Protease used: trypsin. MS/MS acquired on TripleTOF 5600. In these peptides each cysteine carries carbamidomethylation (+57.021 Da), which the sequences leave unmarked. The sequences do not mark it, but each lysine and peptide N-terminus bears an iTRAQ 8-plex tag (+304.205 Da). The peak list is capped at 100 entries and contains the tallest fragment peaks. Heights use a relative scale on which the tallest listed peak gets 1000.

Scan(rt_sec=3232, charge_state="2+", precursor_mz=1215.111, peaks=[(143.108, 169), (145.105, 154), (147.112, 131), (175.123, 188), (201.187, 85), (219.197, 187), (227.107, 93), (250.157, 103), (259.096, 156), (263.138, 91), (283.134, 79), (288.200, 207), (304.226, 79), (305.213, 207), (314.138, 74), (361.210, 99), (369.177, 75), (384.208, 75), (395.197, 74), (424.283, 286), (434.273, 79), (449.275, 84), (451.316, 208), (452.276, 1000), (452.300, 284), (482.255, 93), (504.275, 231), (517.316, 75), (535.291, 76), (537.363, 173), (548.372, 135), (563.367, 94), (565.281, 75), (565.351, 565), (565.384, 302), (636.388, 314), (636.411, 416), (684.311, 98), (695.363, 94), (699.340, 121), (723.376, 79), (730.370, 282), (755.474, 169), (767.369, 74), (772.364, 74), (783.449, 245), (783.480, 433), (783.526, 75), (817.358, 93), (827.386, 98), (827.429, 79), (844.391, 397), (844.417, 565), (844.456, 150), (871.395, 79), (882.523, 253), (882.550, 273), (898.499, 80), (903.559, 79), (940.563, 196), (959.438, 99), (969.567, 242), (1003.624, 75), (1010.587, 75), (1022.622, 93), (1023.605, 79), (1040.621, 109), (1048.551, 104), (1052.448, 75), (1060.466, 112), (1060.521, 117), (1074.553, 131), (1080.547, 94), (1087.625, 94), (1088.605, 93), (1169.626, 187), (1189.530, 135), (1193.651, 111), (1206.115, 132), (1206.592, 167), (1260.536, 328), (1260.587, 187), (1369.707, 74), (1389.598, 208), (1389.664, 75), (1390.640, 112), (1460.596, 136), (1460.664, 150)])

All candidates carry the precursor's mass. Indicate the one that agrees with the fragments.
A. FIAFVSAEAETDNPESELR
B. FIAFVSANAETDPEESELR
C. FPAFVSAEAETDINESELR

The answer is A. Count the b and y ions that match: 20 for A, 12 for B and 4 for C.

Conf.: very high, 99%
Fragment annotation: y1 175.12, y2 288.20, y4 504.28, y6 730.37, y7 844.42, y8 959.44, y9 1060.47, y10 1189.53, y11 1260.59, y12 1389.60, y13 1460.66, b1 452.28, b2 565.35, b3 636.41, b4 783.48, b5 882.55, b6 969.57, b7 1040.62, b8 1169.63, b10 1369.71, y7-NH3 827.39, b7-H2O 1022.62, a1 424.28, a2 537.36, a4 755.47, precursor-H2O^2 1206.12, precursor-NH3^2 1206.59, internal-PES 314.14, whole tag 305.21